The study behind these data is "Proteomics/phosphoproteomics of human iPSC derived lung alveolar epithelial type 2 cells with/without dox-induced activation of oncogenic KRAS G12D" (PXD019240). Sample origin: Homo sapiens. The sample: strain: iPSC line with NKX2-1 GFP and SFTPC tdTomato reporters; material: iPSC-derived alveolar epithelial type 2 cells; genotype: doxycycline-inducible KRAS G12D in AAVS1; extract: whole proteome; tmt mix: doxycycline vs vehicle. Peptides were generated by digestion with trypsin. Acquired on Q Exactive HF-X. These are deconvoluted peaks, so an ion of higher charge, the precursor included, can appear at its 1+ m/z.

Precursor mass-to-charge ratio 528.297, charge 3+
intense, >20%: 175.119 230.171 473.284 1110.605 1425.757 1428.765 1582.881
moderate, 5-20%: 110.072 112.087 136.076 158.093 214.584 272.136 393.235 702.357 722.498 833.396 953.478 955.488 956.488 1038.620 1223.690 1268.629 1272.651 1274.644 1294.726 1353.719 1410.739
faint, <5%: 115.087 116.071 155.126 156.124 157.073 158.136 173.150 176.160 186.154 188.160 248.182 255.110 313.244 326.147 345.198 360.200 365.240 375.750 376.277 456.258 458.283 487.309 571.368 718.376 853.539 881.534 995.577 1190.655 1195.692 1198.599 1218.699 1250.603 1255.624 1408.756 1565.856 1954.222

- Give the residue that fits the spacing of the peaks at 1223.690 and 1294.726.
  Here the gap is 71.036, a match for alanine (A) with its residue mass of 71.037.

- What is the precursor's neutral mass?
  Using (m/z − 1.00728) × 3, the mass is 1581.869 Da.

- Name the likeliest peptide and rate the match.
  #1 (tmt)-YK(tmt)MGGDIANR [secure]

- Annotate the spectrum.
  112.087 R-17 immonium, 136.076 Y immonium, 158.093 y1-17, 175.119 y1, 230.171 intact tag, 272.136 y2-17, 360.200 y3, 365.240 a1, 375.750 b2(2+), 393.235 b1, 456.258 y4-17, 473.284 y4, 702.357 y7, 722.498 a2, 833.396 y8, 853.539 a3, 881.534 b3, 995.577 b5, 1110.605 b6, 1190.655 y9, 1195.692 a7, 1223.690 b7, 1294.726 b8, 1582.881 precursor

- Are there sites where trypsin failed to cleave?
  Uncut after K2; total 1.